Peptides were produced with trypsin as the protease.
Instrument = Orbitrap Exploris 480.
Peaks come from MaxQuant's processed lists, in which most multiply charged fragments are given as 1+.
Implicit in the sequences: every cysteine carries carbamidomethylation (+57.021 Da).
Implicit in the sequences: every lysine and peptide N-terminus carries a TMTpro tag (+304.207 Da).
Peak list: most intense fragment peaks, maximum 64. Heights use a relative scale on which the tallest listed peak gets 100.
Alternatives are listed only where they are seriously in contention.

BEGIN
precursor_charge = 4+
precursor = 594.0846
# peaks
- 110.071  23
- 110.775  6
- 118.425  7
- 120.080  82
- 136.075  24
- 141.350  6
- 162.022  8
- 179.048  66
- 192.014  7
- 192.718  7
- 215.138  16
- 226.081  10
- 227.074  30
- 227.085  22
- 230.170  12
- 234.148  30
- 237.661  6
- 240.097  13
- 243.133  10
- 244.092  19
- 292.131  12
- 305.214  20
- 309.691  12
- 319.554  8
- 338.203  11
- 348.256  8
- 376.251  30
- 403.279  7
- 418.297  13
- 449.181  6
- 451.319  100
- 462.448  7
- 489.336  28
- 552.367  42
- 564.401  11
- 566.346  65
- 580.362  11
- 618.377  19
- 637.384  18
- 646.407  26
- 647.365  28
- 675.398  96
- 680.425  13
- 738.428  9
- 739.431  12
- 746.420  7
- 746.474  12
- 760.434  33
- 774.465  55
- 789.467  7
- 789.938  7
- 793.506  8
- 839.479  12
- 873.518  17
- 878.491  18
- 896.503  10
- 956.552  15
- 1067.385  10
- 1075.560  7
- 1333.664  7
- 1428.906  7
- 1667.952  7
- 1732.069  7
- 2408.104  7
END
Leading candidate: AIEGVLNEGFVTTTADK (prob. 99%)
Mods: only the fixed ones | Formula: C93[13C]14H175N21[15N]4O34 | Monoisotopic mass: 2372.3084 Da | Mass error: +0.4 ppm | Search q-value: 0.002
What each peak is:
imm(F): 120.080
internal-IE-CO: 215.138
internal-NE-H2O: 226.081
internal-IE: 243.133
internal-NE: 244.092
intact tag: 305.214
a1: 348.256
b1: 376.251
y1: 451.319
b2: 489.336
y2: 566.346
b3: 618.377
y3: 637.384
b4: 675.398
y4: 738.428
a5: 746.474
b5: 774.465
y5: 839.479